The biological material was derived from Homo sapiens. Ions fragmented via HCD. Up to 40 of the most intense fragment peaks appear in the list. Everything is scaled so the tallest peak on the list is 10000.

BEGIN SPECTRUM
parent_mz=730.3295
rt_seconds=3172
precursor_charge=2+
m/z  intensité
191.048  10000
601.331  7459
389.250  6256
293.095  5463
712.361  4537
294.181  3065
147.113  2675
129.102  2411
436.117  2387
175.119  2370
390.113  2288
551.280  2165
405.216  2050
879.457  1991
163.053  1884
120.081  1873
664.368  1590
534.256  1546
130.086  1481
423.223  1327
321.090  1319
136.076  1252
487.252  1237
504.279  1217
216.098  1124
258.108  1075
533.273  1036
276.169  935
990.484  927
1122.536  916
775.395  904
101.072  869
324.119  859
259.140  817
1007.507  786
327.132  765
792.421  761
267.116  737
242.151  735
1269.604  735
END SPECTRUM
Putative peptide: [Carbamyl]-M[Oxidation]FDQSQIQEFK
Confidence in the match: 99%
Backbone bonds with an ion: 10 of 10
Observed mass: 1458.644 Da
Assigned peaks: 101.072 [imm. Q]; 120.081 [imm. F]; 129.102 [y1-H2O+]; 130.086 [y1-NH3+]; 147.113 [y1+]; 163.053 [a1+]; 191.048 [b1+]; 216.098 [int QS]; 242.151 [int QI]; 258.108 [int QE]; 276.169 [y2-H2O+]; 294.181 [y2+]; 405.216 [y3-H2O+]; 423.223 [y3+]; 533.273 [y4-H2O+]; 534.256 [y4-NH3+]; 551.280 [y4+]; 664.368 [y5+]; 775.395 [y6-NH3+]; 792.421 [y6+]; 879.457 [y7+]; 990.484 [y8-NH3+]; 1007.507 [y8+]; 1122.536 [y9+]; 1269.604 [y10+]